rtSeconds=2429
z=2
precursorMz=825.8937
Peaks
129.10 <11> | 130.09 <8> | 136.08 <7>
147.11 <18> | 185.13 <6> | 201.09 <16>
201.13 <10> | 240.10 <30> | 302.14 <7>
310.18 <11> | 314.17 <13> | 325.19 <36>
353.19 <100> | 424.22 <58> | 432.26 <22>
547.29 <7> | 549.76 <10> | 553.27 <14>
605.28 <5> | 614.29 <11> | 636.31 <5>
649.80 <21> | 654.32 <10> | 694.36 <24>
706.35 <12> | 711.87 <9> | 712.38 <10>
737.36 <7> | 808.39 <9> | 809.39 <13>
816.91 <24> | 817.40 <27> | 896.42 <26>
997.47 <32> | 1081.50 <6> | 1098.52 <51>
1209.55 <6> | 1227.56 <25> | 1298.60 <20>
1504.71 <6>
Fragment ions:
- 147.11: y1 +K
- 432.26: y3 +RE
- 547.29: y4 +D
- 694.36: y5 +F
- 809.39: y6 +D
- 896.42: y7 +S
- 997.47: y8 +T
- 1098.52: y9 +T
- 549.76: y9++
- 1227.56: y10 +E
- 614.29: y10++
- 1298.60: y11 +A
- 649.80: y11++
- 706.35: y12++ +I
- 240.10: b2 +[-17.0265]-QQ
- 353.19: b3 +I
- 424.22: b4 +A
- 553.27: b5 +E
- 654.32: b6 +T
- 129.10: y1-H2O
- 130.09: y1-NH3
- 1081.50: y9-NH3
- 1209.55: y10-H2O
- 605.28: y10-H2O++
- 636.31: b6-H2O
- 737.36: b7-H2O
- 325.19: a3
- 185.13: int IA
- 201.09: int AE
- 302.14: int AET
- 314.17: int IAE
ID: [-17.0265]-QQIAETTSDFDREK
Chance of being right: 99%
PTMs: cyclisation to pyroglutamate on the N-terminus
Calculated mass: 1649.7533 Da
Mass error: +11.8 ppm
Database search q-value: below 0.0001
Order not shown by the fragments: Q1-Q2, R12-E13

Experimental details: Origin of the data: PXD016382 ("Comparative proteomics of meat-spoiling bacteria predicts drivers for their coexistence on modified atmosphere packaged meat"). Sample details: material: bacterial cells; medium: meat simulation medium; time: exponential growth phase. Digestion protease: trypsin. These are HCD spectra acquired on Q Exactive HF-X.